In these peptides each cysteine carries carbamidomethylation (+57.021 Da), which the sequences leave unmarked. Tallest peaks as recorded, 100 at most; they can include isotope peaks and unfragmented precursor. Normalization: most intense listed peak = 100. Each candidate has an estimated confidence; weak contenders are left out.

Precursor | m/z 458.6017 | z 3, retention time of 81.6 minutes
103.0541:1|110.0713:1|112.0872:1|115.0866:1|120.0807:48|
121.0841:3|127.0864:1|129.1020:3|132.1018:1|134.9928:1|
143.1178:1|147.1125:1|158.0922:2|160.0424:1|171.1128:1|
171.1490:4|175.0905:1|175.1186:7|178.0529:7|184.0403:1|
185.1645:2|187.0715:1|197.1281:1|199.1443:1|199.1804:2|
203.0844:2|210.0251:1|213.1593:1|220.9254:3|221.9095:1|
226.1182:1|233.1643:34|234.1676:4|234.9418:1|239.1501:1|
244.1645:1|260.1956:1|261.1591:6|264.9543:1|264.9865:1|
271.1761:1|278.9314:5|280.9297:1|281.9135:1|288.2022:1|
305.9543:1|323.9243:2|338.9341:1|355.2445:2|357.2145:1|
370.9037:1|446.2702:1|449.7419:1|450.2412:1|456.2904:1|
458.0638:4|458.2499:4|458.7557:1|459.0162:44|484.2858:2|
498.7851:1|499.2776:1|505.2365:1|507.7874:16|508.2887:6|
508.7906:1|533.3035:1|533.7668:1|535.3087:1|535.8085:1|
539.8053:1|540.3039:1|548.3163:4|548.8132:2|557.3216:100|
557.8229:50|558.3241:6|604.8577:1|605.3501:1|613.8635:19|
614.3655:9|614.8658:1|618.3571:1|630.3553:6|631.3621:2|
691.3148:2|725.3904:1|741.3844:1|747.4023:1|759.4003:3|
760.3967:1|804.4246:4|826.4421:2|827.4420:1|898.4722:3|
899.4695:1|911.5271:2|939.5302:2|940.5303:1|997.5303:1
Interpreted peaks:
175.12,y1 +R
288.20,y2 +L
446.27,y4 +GT
533.30,y5 +S
630.36,y6 +P
759.40,y7 +E
507.79,y9 2+ +VR
557.32,y10 2+ +V
613.86,y11 2+ +I
261.16,b2 +FI
158.09,y1-NH3
271.18,y2-NH3
741.38,y7-H2O
898.47,y8-NH3
449.74,y8-NH3 2+
498.79,y9-H2O 2+
499.28,y9-NH3 2+
548.32,y10-H2O 2+
604.86,y11-H2O 2+
605.35,y11-NH3 2+
233.16,a2
171.15,internal VV-CO
185.16,internal IV-CO
199.14,internal VV
213.16,internal IV
355.24,internal VVR
484.29,internal VVRE
112.09,imm R-NH3
120.08,imm F
121.08,imm F iso1
234.17,a2 iso1
450.24,y8-NH3 2+ iso1
508.29,y9 2+ iso1
508.79,y9 2+ iso2
548.81,y10-H2O 2+ iso1
557.82,y10 2+ iso1
558.32,y10 2+ iso2
614.37,y11 2+ iso1
614.87,y11 2+ iso2
631.36,y6 iso1
760.40,y7 iso1
899.47,y8-NH3 iso1
Proposed sequence: FIVVREPSGTLR
Assignment confidence: near certain
Other possibilities: -
PTMs: none; Calculated mass: 1372.7827 Da; Error: +0.4 ppm; Bond coverage: 9 of 11; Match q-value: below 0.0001; Precursor neutral mass: 1372.783 Da; Residues whose order the peaks leave open: V4-R5, G9-T10

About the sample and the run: The study's record names Homo sapiens and Mus musculus. The protease used was trypsin. The experiment used Q Exactive as its mass spectrometer.